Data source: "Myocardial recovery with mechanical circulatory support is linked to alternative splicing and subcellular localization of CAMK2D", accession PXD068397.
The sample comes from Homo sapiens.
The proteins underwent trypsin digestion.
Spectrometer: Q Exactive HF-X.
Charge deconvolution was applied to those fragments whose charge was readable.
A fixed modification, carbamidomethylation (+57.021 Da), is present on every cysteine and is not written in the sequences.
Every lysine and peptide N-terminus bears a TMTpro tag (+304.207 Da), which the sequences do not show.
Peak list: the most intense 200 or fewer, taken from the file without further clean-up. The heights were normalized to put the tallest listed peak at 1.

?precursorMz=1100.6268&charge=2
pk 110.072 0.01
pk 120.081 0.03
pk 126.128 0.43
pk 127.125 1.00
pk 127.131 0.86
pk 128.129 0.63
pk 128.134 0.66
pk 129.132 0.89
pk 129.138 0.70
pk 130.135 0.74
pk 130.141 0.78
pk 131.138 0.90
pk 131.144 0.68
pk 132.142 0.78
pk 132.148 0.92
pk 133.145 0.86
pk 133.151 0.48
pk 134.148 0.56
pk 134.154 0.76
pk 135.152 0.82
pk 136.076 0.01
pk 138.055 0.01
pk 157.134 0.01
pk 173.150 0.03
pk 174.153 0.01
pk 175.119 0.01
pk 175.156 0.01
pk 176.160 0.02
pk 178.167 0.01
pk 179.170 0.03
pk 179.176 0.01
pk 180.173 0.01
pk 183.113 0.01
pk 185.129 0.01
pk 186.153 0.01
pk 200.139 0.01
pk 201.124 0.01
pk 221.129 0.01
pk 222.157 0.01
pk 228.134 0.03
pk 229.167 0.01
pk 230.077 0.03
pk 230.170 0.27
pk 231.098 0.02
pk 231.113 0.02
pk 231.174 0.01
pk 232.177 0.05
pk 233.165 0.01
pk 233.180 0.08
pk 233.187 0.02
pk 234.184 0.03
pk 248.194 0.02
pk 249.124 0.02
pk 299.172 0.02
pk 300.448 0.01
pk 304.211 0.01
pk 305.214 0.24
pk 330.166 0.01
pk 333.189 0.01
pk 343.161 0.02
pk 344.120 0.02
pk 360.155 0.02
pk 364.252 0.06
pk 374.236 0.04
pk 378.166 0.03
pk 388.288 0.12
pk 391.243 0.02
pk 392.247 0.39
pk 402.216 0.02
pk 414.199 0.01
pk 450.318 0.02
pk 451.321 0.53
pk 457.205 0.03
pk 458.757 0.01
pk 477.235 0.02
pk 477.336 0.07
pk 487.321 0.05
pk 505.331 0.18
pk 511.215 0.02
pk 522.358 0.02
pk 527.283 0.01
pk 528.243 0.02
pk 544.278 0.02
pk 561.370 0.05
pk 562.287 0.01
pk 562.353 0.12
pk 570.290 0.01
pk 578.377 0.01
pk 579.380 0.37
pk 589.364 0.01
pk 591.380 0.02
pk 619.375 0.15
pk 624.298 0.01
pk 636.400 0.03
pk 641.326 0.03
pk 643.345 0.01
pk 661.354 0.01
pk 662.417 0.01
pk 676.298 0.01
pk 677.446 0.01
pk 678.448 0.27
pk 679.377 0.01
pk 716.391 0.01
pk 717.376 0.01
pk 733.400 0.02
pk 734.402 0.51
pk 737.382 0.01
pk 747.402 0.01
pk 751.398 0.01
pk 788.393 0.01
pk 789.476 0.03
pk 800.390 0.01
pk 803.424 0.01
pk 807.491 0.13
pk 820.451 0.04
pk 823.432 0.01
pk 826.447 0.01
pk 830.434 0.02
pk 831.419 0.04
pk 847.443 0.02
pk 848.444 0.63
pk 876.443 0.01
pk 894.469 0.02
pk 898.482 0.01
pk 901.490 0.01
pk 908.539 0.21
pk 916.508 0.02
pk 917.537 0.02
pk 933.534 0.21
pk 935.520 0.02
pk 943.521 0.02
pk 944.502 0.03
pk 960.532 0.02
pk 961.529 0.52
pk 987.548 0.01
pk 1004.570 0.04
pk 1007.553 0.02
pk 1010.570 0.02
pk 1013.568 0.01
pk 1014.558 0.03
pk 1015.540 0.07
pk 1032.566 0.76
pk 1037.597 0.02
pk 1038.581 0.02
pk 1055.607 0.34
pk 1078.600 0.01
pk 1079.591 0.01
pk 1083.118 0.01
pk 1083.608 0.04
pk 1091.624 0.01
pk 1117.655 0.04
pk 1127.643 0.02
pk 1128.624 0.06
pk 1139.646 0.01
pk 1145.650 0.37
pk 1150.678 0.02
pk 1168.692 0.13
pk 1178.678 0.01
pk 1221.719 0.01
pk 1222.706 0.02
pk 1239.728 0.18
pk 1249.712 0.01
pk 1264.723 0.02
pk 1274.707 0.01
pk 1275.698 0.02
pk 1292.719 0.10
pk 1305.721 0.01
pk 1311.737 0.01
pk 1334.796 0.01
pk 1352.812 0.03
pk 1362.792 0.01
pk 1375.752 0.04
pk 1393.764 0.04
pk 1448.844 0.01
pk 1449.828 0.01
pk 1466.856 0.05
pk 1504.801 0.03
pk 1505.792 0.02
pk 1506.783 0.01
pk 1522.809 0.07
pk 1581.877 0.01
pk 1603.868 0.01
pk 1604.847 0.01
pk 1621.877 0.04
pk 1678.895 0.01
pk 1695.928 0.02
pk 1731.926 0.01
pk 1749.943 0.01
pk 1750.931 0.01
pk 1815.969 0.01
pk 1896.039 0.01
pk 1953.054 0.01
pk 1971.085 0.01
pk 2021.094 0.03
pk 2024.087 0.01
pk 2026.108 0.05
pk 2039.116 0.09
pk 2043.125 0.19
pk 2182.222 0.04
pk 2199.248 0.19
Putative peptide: SINDNIAIFTEVQK
Confidence in the match: 0.99
Alternative assignments: nothing close
Modified residues: only the fixed ones; Molecular formula: C86[13C]14H164N20[15N]4O30; Calculated mass: 2199.2396 Da; Precursor error: -0.3 ppm; Matched intensity: 90%; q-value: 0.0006; From protein: Cytoskeleton-associated protein 4 (CKAP4, Q07065); Stretches of unproven order: none
Marked peaks: 127.125 = tag reporter, 132.148 = tag reporter, 131.138 = tag reporter, 129.132 = tag reporter, 127.131 = tag reporter, 133.145 = tag reporter, 135.152 = tag reporter, 132.142 = tag reporter, 130.141 = tag reporter, 134.154 = tag reporter, 1032.566 = b7, 130.135 = tag reporter, 129.138 = tag reporter, 131.144 = tag reporter, 128.134 = tag reporter, 848.444 = b5, 128.129 = tag reporter, 134.148 = tag reporter, 451.321 = y1, 961.529 = b6, 734.402 = b4, 133.151 = tag reporter, 126.128 = tag reporter, 392.247 = b1, 1145.650 = b8, 579.380 = y2, 1055.607 = y6, 678.448 = y3, 305.214 = whole tag, 908.539 = y5, 933.534 = a6, 1239.728 = y8, 505.331 = b2, 619.375 = b3, 1168.692 = y7, 807.491 = y4, 562.353 = y2-NH3, 1292.719 = b9, 1015.540 = b7-NH3, 477.336 = a2, 1522.809 = b11, 364.252 = a1, 1128.624 = b8-NH3, 1466.856 = y10, 487.321 = b2-H2O, 561.370 = y2-H2O, 1117.655 = a8, 820.451 = a5, 1393.764 = b10, 831.419 = b5-NH3, 1621.877 = b12, 1375.752 = b10-H2O, 1004.570 = a7, 457.205 = int(INDN), 789.476 = y4-H2O, 1352.812 = y9, 1014.558 = b7-H2O, 228.134 = int(IN), 944.502 = b6-NH3, 120.081 = imm(F), 230.077 = int(ND), 378.166 = int(FTE), 1504.801 = b11-H2O, 360.155 = int(FTE-H2O), 1037.597 = y6-H2O, 299.172 = int(NIA), 344.120 = int(NDN), 591.380 = a3, 231.098 = int(TE), 477.235 = int(FTEV), 1264.723 = a9, 943.521 = b6-H2O, 1127.643 = b8-H2O, 1038.581 = y6-NH3, 249.124 = int(FT), 343.161 = int(IND), 830.434 = b5-H2O, 231.113 = int(FT-H2O), 1505.792 = b11-H2O 13C, 1695.928 = y12, 1150.678 = y7-H2O, 1275.698 = b9-NH3, 1222.706 = y8-NH3, 717.376 = b4-NH3, 414.199 = int(DNIA), 185.129 = int(IA), 1581.877 = y11, 1091.624 = prec-H2O^2+, 1749.943 = b13, 1221.719 = y8-H2O, 330.166 = int(TEV), 716.391 = b4-H2O, 1731.926 = b13-H2O, 200.139 = int(IN-CO), 157.134 = int(IA-CO), 1604.847 = b12-NH3, 1678.895 = y12-NH3, 221.129 = int(FT-CO), 1274.707 = b9-H2O, 1448.844 = y10-H2O, 1449.828 = y10-NH3, 1603.868 = b12-H2O, 1334.796 = y9-H2O